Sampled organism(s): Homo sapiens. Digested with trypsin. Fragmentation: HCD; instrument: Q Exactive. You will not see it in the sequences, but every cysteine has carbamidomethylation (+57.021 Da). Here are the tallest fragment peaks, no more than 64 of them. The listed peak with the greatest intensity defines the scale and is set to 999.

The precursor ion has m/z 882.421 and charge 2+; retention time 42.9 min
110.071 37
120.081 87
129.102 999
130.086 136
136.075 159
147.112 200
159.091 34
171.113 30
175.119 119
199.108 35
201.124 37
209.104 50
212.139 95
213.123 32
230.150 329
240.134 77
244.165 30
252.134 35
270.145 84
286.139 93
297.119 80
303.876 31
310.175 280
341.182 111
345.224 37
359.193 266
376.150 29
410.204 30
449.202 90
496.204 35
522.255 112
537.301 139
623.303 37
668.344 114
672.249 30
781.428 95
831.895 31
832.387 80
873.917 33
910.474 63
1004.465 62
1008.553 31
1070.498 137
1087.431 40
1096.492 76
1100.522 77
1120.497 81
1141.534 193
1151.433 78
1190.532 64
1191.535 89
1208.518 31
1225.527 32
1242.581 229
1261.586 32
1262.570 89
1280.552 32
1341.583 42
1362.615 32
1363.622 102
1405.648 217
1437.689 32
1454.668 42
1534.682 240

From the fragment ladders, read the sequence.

Precursor (2+) at m/z 882.421: neutral mass 1762.827 Da.

y series from the C-terminal end, starting value H2O + H+ (19.018):
y1 147.112: +128.094 = K
y2 310.175: +163.063 = Y
y4 537.301: +227.126 = possibly A + R, or L/I + N, or Q + V
y5 668.344: +131.043 = M
y6 781.428: +113.084 = L/I
y7 910.474: +129.046 = E
y8 1070.498: +160.024 = C(+57.02)
y9 1141.534: +71.036 = A
y10 1242.581: +101.047 = T
y11 1405.648: +163.067 = Y
y12 1534.682: +129.034 = E
The last y ion falls 229.15 short of MH+, which corresponds to possibly K + T

With a proton (1.007) as the starting point, the b ladder from the N-terminus reads:
b2 230.150: +229.143 = possibly K + T
b3 359.193: +129.043 = E
b4 522.255: +163.062 = Y
b5 623.303: +101.048 = T
b 1096.492: +473.189 = residues not identified by this step
b 1341.583: +245.091 = possibly M + N
b 1454.668: +113.085 = L/I
Interval from the last b ion to the full peptide (MH+ less H2O): 291.16 = possibly K + Y

b 1341.583 plus y 537.301 differs from the neutral mass plus two protons by 114.04 = N

These steps get as far as {229.143}EYTACELMNLYK, leaving the gaps open. L is written for L/I.

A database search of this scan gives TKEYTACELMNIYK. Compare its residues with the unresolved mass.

Gap 229.143 -> TK (229.143)
The peptide's calculated mass is 1762.827 Da.

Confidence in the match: secure
Ions assigned: 129.102 y1-H2O | 230.150 b2 | 310.175 y2 | 359.193 b3 | 1534.682 y12 | 1242.581 y10 | 1405.648 y11 | 147.112 y1 | 1141.534 y9 | 136.075 imm(Y) | 537.301 y4 | 1070.498 y8 | 130.086 y1-NH3 | 668.344 y5 | 522.255 b4 | 341.182 b3-H2O | 212.139 b2-H2O | 781.428 y6 | 1096.492 b9 | 910.474 y7 | 1341.583 b11 | 1454.668 b12 | 623.303 b5 | 873.917 precursor-NH3^2 | 213.123 b2-NH3 | 831.895 y13^2